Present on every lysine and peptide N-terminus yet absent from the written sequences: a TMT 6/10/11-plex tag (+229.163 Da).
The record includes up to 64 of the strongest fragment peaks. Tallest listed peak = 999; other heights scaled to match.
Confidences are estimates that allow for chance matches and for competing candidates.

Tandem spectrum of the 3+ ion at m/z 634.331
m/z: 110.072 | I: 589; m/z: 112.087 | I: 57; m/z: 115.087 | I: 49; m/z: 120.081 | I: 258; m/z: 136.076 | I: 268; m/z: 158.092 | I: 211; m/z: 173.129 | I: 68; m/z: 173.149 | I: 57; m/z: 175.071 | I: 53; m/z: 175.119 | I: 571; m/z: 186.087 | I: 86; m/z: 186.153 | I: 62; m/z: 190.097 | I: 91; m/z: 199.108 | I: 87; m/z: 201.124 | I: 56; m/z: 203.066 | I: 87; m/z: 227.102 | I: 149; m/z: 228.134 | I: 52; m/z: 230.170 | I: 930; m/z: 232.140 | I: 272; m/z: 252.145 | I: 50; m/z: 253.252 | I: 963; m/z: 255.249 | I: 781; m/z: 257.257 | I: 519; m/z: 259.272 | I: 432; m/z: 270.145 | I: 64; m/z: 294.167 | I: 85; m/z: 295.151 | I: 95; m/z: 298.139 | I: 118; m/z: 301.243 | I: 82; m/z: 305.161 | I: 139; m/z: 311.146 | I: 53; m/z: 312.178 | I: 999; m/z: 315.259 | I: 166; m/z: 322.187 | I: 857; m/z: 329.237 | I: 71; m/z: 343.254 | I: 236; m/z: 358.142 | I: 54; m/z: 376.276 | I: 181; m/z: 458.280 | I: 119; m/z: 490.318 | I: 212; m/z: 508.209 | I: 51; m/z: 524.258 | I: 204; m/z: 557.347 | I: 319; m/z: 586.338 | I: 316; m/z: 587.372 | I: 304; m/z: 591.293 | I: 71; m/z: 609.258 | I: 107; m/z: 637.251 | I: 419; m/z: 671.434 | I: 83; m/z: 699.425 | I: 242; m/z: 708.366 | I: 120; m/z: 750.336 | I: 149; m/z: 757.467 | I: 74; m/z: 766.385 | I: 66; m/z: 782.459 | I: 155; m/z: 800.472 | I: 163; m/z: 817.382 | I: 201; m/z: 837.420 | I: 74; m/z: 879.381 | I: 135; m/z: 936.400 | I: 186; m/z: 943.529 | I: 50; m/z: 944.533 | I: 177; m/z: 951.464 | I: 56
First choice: VEQLTHFPEMLDGR
Est. probability: 99%
Modified residues: only the fixed ones | Theoretical neutral mass: 1899.9716 Da | Backbone bonds with an ion: 9 of 13 | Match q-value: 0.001 | Neutral mass: 1899.971 Da
Peak identities:
| m/z | ion |
|---|---|
| 175.119 | y1 |
| 232.140 | y2 |
| 591.293 | y5 |
| 817.382 | y7 |
| 329.237 | b1 |
| 458.280 | b2 |
| 586.338 | b3 |
| 699.425 | b4 |
| 800.472 | b5 |
| 158.092 | y1-NH3 |
| 782.459 | b5-H2O |
| 301.243 | a1 |
| 358.142 | internal PEM |
| 110.072 | immonium H |
| 112.087 | immonium R-NH3 |
| 120.081 | immonium F |
| 230.170 | tag ion |

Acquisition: Sample species: Lathyrus oleraceus subsp. oleraceus. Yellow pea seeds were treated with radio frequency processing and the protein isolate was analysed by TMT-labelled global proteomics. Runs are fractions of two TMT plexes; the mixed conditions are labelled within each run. Conditions of this sample: material: seed protein isolate. The enzyme used for digestion was trypsin. For these measurements the instrument was Q Exactive.